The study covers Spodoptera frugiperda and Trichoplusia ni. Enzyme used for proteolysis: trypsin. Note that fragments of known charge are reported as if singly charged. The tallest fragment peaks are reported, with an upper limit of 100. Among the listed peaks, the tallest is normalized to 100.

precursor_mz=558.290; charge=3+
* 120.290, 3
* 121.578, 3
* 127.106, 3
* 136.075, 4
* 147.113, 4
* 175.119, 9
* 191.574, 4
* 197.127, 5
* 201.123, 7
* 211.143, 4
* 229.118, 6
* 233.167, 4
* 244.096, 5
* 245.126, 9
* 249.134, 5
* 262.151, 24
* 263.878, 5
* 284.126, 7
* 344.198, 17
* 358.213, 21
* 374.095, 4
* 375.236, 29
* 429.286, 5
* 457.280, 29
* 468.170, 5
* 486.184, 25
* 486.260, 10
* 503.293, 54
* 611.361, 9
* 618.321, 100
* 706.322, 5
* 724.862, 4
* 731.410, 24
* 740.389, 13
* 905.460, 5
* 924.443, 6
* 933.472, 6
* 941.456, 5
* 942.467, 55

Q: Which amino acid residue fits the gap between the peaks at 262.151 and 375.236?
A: The match is leucine or isoleucine (L/I): gap 113.085, residue mass 113.084.

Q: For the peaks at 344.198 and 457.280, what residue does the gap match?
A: The residue mass of leucine or isoleucine (L/I) is 113.084, which matches the gap of 113.082.

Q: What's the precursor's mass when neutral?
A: 1671.848 Da, where the mass equals 3 times (m/z − 1.00728).

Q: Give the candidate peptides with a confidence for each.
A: VPFLPGESDLDQLSR - 99%

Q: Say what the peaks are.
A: y1 175.119 | b2 197.127 | internal LS 201.123 | internal LP 211.143 | internal DL 229.118 | y2-NH3 245.126 | y2 262.151 | internal PGE 284.126 | b3 344.198 | y3-NH3 358.213 | y3 375.236 | a4 429.286 | b4 457.280 | internal PGESD 486.184 | y4-NH3 486.260 | y4 503.293 | b6 611.361 | y5 618.321 | y6 731.410 | b7 740.389 | b9-H2O 924.443 | y8 933.472 | b9 942.467

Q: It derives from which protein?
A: Cyclin-dependent kinase 7 (LOC118274109, A0A2H1WGK9, Spodoptera frugiperda), residues 206 to 220 (other genes whose proteins hold it: 1).

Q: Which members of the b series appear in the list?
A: b2, b3, b4, b6, b7 and b9.

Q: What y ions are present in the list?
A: y1, y2, y3, y4, y5, y6 and y8.